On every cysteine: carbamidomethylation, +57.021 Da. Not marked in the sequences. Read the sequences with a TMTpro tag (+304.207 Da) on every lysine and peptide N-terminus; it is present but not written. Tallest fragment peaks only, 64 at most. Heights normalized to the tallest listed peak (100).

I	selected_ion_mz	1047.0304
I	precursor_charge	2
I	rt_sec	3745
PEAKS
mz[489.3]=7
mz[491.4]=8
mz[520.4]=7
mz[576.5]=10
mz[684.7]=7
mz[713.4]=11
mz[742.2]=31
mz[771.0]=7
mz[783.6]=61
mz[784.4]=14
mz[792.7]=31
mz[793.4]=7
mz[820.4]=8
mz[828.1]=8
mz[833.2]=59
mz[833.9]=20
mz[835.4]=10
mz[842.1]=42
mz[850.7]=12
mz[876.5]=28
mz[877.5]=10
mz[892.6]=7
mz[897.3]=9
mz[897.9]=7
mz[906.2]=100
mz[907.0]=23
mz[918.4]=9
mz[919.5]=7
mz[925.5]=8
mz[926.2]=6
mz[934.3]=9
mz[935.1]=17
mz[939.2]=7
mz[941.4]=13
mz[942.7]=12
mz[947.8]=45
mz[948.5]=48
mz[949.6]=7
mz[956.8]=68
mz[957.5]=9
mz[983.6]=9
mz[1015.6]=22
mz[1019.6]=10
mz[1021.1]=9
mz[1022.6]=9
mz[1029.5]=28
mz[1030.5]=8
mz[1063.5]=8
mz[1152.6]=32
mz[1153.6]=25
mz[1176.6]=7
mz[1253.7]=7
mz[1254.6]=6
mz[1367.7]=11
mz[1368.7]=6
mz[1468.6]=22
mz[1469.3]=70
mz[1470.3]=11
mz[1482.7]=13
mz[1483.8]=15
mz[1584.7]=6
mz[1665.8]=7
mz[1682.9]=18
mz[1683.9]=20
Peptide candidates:
#1 IASHYYITNDTVQTY (confidence 99%)
PTMs: only the fixed ones
Precursor error: +1.2 ppm
Matched intensity: 43%
Cleavages seen: 12 of 14
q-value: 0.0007
Organism: Homo sapiens
Measured neutral mass: 2092.046 Da
Order not shown by the fragments: I1-A2, Y6-I7
Annotation:
| m/z | ion |
|---|---|
| 906.2 | b13^2 |
| 956.8 | b14^2 |
| 842.1 | b12^2 |
| 1152.6 | b7 |
| 792.7 | b11^2 |
| 742.2 | b10^2 |
| 876.5 | b5 |
| 1153.6 | b7 13C |
| 1683.9 | b12 13C |
| 1682.9 | b12 |
| 1483.8 | b10 13C |
| 941.4 | y8 |
| 1482.7 | b10 |
| 1367.7 | b9 |
| 713.4 | b4 |
| 877.5 | b5 13C |
| 576.5 | b3 |
| 1253.7 | b8 |
| 1665.8 | b12-17 |
| 489.3 | b2 |
| 1254.6 | b8 13C |
| 1368.7 | b9 13C |

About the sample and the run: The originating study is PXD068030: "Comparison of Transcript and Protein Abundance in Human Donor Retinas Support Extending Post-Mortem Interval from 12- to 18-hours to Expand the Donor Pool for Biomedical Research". This one is from Homo sapiens. The digest was prepared with trypsin. The fragmentation method was CID, and the measurements were made on Orbitrap Eclipse. Fragment m/z values are accurate only to about 0.5.